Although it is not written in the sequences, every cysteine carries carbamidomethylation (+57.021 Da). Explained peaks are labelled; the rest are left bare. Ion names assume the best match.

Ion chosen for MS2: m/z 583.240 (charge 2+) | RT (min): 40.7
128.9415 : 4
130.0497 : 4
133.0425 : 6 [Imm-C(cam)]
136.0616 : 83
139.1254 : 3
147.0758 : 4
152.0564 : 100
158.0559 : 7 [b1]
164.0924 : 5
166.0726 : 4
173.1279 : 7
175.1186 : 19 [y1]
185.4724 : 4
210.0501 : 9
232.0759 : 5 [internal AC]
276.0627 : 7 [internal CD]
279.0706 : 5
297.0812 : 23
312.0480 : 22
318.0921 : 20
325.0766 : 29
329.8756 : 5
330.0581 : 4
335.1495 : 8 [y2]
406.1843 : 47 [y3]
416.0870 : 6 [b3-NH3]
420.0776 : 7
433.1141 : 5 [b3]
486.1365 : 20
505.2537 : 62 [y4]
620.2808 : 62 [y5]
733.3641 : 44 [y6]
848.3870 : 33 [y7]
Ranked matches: {"[+43.0058]-NCDLDVACR": "90%"}
Formula: C43H72N16O18S2
Calculated monoisotopic mass: 1164.4652 Da
Share of listed intensity explained: 46%
Cleavages seen: 8 of 8
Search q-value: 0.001
Species: Homo sapiens
Neutral mass: 1164.465 Da

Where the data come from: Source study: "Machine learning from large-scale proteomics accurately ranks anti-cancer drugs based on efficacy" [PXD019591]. The biological source of the sample is Homo sapiens. Experimental condition: material: cancer cell line. Digestion of the proteins employed trypsin. Instrument = Q Exactive Plus.